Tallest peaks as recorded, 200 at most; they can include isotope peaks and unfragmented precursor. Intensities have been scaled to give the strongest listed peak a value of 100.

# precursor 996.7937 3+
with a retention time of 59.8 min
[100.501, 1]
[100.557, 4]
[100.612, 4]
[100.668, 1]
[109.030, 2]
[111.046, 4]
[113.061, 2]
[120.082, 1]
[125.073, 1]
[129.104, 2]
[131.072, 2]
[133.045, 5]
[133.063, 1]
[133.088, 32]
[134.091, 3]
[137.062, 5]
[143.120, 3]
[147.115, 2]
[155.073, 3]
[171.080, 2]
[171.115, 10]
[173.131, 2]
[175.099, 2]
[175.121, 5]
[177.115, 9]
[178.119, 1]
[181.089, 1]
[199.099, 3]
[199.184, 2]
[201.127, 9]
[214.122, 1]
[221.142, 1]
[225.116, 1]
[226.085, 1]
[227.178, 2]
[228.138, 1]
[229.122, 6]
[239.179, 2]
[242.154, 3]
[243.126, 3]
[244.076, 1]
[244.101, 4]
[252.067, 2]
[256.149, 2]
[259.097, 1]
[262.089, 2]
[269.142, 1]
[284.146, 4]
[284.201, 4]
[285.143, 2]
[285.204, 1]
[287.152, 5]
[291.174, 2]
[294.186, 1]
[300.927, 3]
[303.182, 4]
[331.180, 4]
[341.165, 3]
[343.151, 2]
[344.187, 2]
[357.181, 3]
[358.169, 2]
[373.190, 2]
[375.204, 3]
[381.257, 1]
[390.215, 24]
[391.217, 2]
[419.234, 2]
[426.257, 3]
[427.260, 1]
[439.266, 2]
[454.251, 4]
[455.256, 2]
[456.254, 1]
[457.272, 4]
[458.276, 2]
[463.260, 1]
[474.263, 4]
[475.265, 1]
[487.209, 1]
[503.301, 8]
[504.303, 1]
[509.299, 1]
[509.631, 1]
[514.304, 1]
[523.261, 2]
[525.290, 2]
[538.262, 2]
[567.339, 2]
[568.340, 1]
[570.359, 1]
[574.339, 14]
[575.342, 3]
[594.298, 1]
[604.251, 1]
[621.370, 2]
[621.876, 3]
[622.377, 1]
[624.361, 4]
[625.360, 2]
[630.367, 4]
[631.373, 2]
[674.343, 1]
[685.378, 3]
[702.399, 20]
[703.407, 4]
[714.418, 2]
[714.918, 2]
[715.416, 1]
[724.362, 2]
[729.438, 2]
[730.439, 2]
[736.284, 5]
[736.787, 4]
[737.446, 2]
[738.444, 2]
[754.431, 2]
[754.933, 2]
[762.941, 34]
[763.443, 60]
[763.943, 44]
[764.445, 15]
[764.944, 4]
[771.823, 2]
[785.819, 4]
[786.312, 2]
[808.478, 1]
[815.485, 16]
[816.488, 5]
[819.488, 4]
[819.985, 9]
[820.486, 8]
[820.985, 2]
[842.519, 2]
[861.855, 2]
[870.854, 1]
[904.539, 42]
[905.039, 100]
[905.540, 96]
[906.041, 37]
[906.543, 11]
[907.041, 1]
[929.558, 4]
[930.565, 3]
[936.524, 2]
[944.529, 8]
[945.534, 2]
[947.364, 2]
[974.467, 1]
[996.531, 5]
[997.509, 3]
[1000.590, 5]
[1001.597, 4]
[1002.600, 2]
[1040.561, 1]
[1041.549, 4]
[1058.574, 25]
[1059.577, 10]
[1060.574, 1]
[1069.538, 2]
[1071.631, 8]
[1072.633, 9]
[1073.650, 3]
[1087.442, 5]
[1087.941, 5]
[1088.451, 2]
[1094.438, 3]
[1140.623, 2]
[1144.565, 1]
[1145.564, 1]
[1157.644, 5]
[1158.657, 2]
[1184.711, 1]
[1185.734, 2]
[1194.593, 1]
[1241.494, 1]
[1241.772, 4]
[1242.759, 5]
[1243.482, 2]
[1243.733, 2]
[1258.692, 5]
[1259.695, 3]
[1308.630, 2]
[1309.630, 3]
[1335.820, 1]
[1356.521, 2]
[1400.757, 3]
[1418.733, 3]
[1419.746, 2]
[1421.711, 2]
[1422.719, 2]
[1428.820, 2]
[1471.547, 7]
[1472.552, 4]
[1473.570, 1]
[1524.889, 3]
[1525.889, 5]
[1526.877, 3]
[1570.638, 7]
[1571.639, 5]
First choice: DLEEC(cam)YHFFDDVC(cam)TVNEIQALSQR (0.99)
Error: +17.6 ppm; Share of listed intensity explained: 23%; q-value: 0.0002; Protein match: Transcriptional repressor (yerC, A0A1D2LXI4); Order taken from the database: D1-L2, C5-H7, F9-D11
Fragment ions: 175.121 is y1, 303.182 is y2, 390.215 is y3, 503.301 is y4, 574.339 is y5, 702.399 is y6, 815.485 is y7, 944.529 is y8, 1058.574 is y9, 1157.644 is y10, 1258.692 is y11, 1418.733 is y12, 229.122 is b2, 358.169 is b3, 487.209 is b4, 947.364 is b7, 1094.438 is b8, 736.284 is b11²⁺, 1570.638 is b12, 785.819 is b12²⁺, 1087.442 is b17²⁺, 373.190 is y3-NH3, 685.378 is y6-NH3, 1040.561 is y9-H2O, 1041.549 is y9-NH3, 1140.623 is y10-NH3, 201.127 is a2, 357.181 is internal NEI, 456.254 is internal VNEI, 120.082 is immonium F, 133.045 is immonium C(cam), 391.217 is y3 M+1, 504.303 is y4 M+1, 575.342 is y5 M+1, 703.407 is y6 M+1, 736.787 is b11²⁺ M+1, 816.488 is y7 M+1, 945.534 is y8 M+1, 1059.577 is y9 M+1, 1060.574 is y9 M+2, 1087.941 is b17²⁺ M+1, 1088.451 is b17²⁺ M+2, 1259.695 is y11 M+1, 1419.746 is y12 M+1, 1571.639 is b12 M+1
Further peaks fit a co-eluting peptide: GLAYVDEVAVNWC(cam)PELR, 2+, precursor 996.00. Ions: 171.115 is b2, 242.154 is b3, 514.304 is y4, 674.343 is y5, 974.467 is y7

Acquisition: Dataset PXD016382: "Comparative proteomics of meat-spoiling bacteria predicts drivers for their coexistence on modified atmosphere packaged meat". Sample details: material: bacterial cells; medium: meat simulation medium; time: exponential growth phase. enzyme=trypsin. The mass spectrometer used was Q Exactive HF-X, with HCD as the fragmentation method.